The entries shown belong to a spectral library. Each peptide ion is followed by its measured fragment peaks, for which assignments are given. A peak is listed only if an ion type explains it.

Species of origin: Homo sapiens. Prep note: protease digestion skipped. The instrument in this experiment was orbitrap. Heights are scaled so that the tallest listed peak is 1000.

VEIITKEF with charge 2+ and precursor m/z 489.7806
- [72.082,1000] <imm. V>
- [84.045,43] <imm. E-H2O>
- [84.082,67] <imm. K-NH3>
- [86.097,492] <imm. L/I>
- [102.056,93] <imm. E>
- [120.081,98] <imm. F>
- [166.086,68] <y1>
- [197.130,79] <internal IT-H2O>
- [199.181,110] <internal II-CO>
- [201.124,717] <a2>
- [215.139,57] <internal IT>
- [227.176,66] <internal II>
- [229.119,747] <b2>
- [243.134,40] <internal EI>
- [277.119,79] <y2-H2O>
- [295.128,13] <y2>
- [328.224,44] <internal IIT>
- [341.180,18] <internal TKE-H2O>
- [342.202,62] <b3>
- [343.235,38] <internal ITK>
- [359.193,91] <internal TKE>
- [423.223,192] <y3>
- [456.318,42] <internal IITK>
- [472.278,113] <internal ITKE>
- [524.273,301] <y4>
- [637.358,186] <y5>
- [750.439,142] <y6>
- [879.472,16] <y7>
Est. probability: 0.99

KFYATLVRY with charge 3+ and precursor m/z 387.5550
- [84.082,663] <imm. K-NH3>
- [86.097,721] <imm. L/I>
- [101.108,22] <a1>
- [112.087,26] <imm. R-NH3>
- [120.081,286] <imm. F>
- [136.076,230] <imm. Y>
- [182.081,28] <y1>
- [185.166,45] <internal LV-CO>
- [187.144,64] <internal TL-CO>
- [213.160,24] <internal LV>
- [215.139,23] <internal TL>
- [235.109,10] <internal YA>
- [248.176,13] <a2>
- [256.177,56] <internal VR>
- [258.160,33] <b2-H2O>
- [259.145,50] <b2-NH3>
- [276.171,35] <b2>
- [283.143,52] <internal FY-CO>
- [311.140,40] <internal FY>
- [317.193,23] <y5-H2O^2>
- [318.144,12] <internal YAT-H2O>
- [321.156,104] <y2-NH3>
- [336.157,11] <internal YAT>
- [338.184,217] <y2>
- [369.261,26] <internal LVR>
- [382.176,23] <internal FYA>
- [411.241,14] <a3>
- [420.226,23] <y3-NH3>
- [421.224,70] <b3-H2O>
- [422.209,68] <b3-NH3>
- [437.251,1000] <y3>
- [439.234,166] <b3>
- [482.279,37] <a4>
- [492.261,28] <b4-H2O>
- [493.246,25] <b4-NH3>
- [510.273,203] <b4>
- [550.336,470] <y4>
- [583.322,21] <a5>
- [593.308,131] <b5-H2O>
- [611.318,61] <b5>
- [633.373,28] <y5-H2O>
- [651.385,104] <y5>
- [704.407,61] <y6-H2O>
- [867.467,22] <y7-H2O>
- [1160.654,215] <precursor>
Est. probability: 0.99

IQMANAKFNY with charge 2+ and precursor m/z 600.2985
- [84.045,35] <imm. Q-NH3>
- [84.082,172] <imm. K-NH3>
- [86.097,1000] <imm. L/I>
- [87.056,29] <imm. N>
- [101.071,13] <imm. Q>
- [104.053,32] <imm. M>
- [120.081,101] <imm. F>
- [136.076,238] <imm. Y>
- [175.090,11] <internal MA-CO>
- [182.082,129] <y1>
- [186.088,23] <internal AN>
- [200.140,46] <internal AK>
- [203.085,12] <internal MA>
- [214.155,30] <a2>
- [225.124,134] <b2-NH3>
- [242.151,381] <b2>
- [257.123,12] <internal ANA>
- [262.119,15] <internal FN>
- [296.125,27] <y2>
- [314.182,15] <internal NAK>
- [317.128,74] <internal MAN>
- [345.193,12] <a3>
- [373.190,37] <b3>
- [385.222,11] <internal ANAK>
- [388.165,80] <internal MANA>
- [426.167,80] <y3-NH3>
- [461.251,19] <internal NAKF>
- [571.286,84] <y4>
- [629.310,10] <b6>
- [642.321,33] <y5>
- [739.336,11] <y6-NH3>
- [756.368,49] <y6>
- [810.388,18] <y7-NH3>
- [827.405,83] <y7>
- [941.417,32] <y8-NH3>
- [958.447,113] <y8>
Est. probability: 0.99

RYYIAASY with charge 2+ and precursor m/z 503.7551
- [86.097,201] <imm. L/I>
- [131.081,19] <internal AS-CO>
- [136.076,546] <imm. Y>
- [143.081,18] <internal AA>
- [159.077,71] <internal AS>
- [182.082,1000] <y1>
- [251.102,102] <y2-H2O>
- [269.113,570] <y2>
- [320.172,10] <b2>
- [322.141,78] <y3-H2O>
- [455.241,17] <a3>
- [466.211,12] <b3-NH3>
- [483.237,105] <b3>
- [568.326,152] <a4>
- [579.298,25] <b4-NH3>
- [596.320,313] <b4>
- [639.361,222] <a5>
- [650.336,22] <b5-NH3>
- [667.357,669] <b5>
- [710.400,607] <a6>
- [738.393,685] <b6>
- [797.433,290] <a7>
- [807.421,146] <b7-H2O>
- [825.427,298] <b7>
Est. probability: 0.99

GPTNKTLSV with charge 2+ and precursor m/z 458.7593
- [70.066,914] <imm. P>
- [72.081,736] <imm. V>
- [84.081,334] <imm. K-NH3>
- [86.097,1000] <imm. L/I>
- [87.056,44] <imm. N>
- [118.086,509] <y1>
- [127.087,714] <a2>
- [155.081,389] <b2>
- [187.107,115] <y2-H2O>
- [187.143,22] <internal TL-CO>
- [197.129,20] <internal TL-H2O>
- [199.108,24] <internal PT>
- [205.118,738] <y2>
- [215.138,41] <internal TL>
- [216.098,34] <internal TN>
- [228.131,24] <a3>
- [238.119,22] <b3-H2O>
- [243.144,52] <internal NK>
- [256.130,72] <b3>
- [326.179,36] <internal TNK-H2O>
- [344.192,58] <internal TNK>
- [400.215,47] <b8^2>
- [441.241,57] <internal PTNK>
- [445.242,82] <internal TNKT>
- [498.265,48] <b5>
- [547.344,90] <y5>
- [599.311,106] <b6>
- [661.384,162] <y6>
- [694.387,56] <b7-H2O>
- [695.381,80] <b7-NH3>
- [712.391,106] <b7>
- [762.431,253] <y7>
- [799.417,57] <b8>
- [859.491,190] <y8>
Est. probability: 0.99